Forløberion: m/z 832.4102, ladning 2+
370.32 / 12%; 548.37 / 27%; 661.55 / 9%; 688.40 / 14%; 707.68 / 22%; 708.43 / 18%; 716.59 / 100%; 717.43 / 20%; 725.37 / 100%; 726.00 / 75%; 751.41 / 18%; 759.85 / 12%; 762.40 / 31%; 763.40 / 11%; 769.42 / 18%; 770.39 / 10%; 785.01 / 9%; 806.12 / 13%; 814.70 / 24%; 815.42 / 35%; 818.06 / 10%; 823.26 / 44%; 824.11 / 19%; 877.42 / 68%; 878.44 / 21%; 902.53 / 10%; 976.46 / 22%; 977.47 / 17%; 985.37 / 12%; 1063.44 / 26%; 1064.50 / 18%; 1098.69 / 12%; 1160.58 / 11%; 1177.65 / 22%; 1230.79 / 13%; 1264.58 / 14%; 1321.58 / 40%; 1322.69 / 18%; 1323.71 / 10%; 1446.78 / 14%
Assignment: TIQGSNSVDTLNTDAK - 99%
Mods: none
Error: -0.1 ppm
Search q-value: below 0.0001
Observed mass: 1662.806 Da
Fragment annotation: y5 (548.37), y13 2+ (661.55), b7 (688.40), y14 2+ (725.37), y7 (762.40), y7 M+1 (763.40), b8-H2O (769.42), precursor-H2O 2+ (823.26), y8 (877.42), y8 M+1 (878.44), b9 (902.53), y9 (976.46), y9 M+1 (977.47), b10-H2O (985.37), y10 (1063.44), y10 M+1 (1064.50), y11-NH3 (1160.58), y11 (1177.65), y12 (1264.58), y13 (1321.58), y13 M+1 (1322.69), b14 (1446.78)

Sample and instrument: Organisms in this study: Bathymodiolus thermophilus and Bathymodiolus azoricus. Sample details: material: gill tissue. Proteins were subjected to digestion with trypsin. Expect fragment mass errors of up to 0.5 m/z.